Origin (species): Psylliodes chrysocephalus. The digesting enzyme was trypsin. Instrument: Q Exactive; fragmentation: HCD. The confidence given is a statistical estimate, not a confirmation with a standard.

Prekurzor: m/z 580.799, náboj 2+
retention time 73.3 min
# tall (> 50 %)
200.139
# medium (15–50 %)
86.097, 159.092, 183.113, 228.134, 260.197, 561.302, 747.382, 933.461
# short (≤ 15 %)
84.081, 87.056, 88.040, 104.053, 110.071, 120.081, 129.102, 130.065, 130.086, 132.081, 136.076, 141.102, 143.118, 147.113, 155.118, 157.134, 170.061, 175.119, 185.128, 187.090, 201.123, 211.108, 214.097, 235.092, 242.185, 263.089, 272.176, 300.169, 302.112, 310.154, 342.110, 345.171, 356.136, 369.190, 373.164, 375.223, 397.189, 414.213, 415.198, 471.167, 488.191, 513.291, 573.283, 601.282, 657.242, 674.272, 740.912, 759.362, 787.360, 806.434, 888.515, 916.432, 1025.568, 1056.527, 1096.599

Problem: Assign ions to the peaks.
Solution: {"y1 +K": 147.113, "y2 +I": 260.197, "y3 +D": 375.223, "y4 +W": 561.302, "y5 +W": 747.382, "y6 +W": 933.461, "b2 +NL": 228.134, "b3 +W": 414.213, "y1-18": 129.102, "y1-17": 130.086, "y2-18": 242.185, "y6-17": 916.432, "b2-17": 211.108, "b3-17": 397.189, "a1": 87.056, "a2": 200.139, "int LW-28": 272.176, "int LW": 300.169, "int WD": 302.112, "int WW-28": 345.171, "int WW": 373.164, "int WDI": 415.198, "int WWD": 488.191, "int WWWD": 674.272, "imm(K-17)": 84.081, "imm(L/I)": 86.097, "imm(D)": 88.040, "imm(W)": 159.092}

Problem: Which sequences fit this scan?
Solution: NLWWWDIK [99%]

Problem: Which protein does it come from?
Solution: cystathionine beta-synthase (PSYICH_LOCUS253, A0A9P0G437), residues 378 to 385.

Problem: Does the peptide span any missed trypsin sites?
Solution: No missed cleavages.

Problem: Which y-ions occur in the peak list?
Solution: y1, y2, y3, y4, y5 and y6.